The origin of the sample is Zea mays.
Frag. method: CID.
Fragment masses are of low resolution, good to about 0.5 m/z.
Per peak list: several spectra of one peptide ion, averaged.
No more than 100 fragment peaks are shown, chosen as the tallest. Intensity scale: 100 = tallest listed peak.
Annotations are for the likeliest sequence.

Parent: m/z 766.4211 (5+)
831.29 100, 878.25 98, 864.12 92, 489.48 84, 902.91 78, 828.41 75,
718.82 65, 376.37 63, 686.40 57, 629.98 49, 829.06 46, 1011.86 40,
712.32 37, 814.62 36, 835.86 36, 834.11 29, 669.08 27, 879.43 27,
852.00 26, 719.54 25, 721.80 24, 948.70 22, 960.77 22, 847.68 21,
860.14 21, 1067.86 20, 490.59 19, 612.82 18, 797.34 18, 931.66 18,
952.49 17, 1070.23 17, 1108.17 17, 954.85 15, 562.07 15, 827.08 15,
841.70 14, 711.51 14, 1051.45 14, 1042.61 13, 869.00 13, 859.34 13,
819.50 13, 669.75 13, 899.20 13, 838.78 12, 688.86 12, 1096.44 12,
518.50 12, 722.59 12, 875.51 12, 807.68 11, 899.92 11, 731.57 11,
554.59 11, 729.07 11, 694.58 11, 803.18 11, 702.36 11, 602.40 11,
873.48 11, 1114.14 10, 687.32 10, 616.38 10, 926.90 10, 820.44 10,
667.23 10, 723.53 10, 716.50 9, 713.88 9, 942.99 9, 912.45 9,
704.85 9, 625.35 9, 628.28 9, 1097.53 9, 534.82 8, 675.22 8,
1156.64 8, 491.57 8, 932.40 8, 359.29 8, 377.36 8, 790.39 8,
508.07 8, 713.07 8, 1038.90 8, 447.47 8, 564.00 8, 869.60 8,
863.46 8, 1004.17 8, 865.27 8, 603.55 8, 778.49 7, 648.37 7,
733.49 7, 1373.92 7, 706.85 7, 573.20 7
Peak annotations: y1 +K[TMT6plex] = 376.37, y2 +L = 489.48, y3 +L = 602.40, y6 +NMT = 948.70, y7^2 +S = 518.50, y8^2 +S = 562.07, y11^2 +DLA = 711.51, y15^2 = 847.68, y17^2 +LI = 960.77, b9^2 = 629.98, b14^2 = 878.25, b17^2 +PGL = 1011.86, y6-NH3 = 931.66, y1 isotope = 377.36, y2 isotope = 490.59
Top candidate: [TMT6plex]-NLSQQC[Carbamidomethyl]LNALANVVPGLIGGSADLASSNMTLLK[TMT6plex]
Confidence in the match: 0.90
PTMs: a TMT 6/10/11-plex tag on the N-terminus, carbamidomethylation on C6 and a TMT 6/10/11-plex tag on K33 | Theoretical neutral mass: 3827.0691 Da | From protein: Transketolase, chloroplastic (Q7SIC9) | Position in protein: 370-402 | Stretches of unproven order: N1-A9, L10-V14, P15-G16, G19-A22, D23-A25, N28-T30